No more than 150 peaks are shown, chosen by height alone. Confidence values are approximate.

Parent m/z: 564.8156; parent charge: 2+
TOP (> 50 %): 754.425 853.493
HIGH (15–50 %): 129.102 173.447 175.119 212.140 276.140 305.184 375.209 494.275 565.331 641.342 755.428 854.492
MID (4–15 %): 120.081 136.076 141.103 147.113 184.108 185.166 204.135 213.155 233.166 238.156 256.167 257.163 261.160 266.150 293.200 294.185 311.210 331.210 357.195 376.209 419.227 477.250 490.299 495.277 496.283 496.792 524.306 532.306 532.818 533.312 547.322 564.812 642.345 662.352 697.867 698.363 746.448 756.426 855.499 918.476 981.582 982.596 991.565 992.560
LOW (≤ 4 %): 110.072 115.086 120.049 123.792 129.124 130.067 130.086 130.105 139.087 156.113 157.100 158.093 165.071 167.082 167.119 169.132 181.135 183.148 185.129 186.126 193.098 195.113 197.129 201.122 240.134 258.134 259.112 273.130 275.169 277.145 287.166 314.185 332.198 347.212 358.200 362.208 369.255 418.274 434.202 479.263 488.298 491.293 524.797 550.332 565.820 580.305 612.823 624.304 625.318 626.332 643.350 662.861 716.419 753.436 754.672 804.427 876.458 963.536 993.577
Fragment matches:
a1: 120.049
immonium F: 120.081
immonium Y: 136.076
y1-NH3: 158.093
y1: 175.119
b2-CH4SO: 212.140
internal LF-CO: 233.166
y2-NH3: 257.163
b2-NH3: 259.112
internal LF: 261.160
b2: 276.140
b2+i: 277.145
b3-CH4SO: 311.210
y3-NH3: 314.185
y3: 331.210
a3: 347.212
b3-H2O: 357.195
b3-H2O+i: 358.200
b3: 375.209
b3+i: 376.209
b7-H2O^2: 419.227
y4-NH3: 477.250
b4: 488.298
y8^2: 491.293
y4: 494.275
y4+i: 495.277
p-CH4SO^2: 532.818
y5-NH3: 624.304
y5: 641.342
y5+i: 642.345
y5+2i: 643.350
y6: 754.425
y6+i: 755.428
y6+2i: 756.426
y7: 853.493
y7+i: 854.492
y7+2i: 855.499
y8: 981.582
Interpretation: M[Oxidation]KVLFYGVR, probability 99%
Molecular formula: C53H85N13O12S; Calculated monoisotopic mass: 1127.6161 Da; Error: +0.5 ppm; Protein match: 4-phosphoerythronate dehydrogenase (pdxB, D5RE86); Position in protein: 1-9; Observed mass: 1127.617 Da; Order not shown by the fragments: G7-V8

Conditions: The sample was obtained from Fusobacterium nucleatum subsp. nucleatum ATCC 23726. Sample details: strain: ATCC 23726. Digestion: trypsin. Precursors were fragmented using HCD; instrument: Orbitrap Fusion.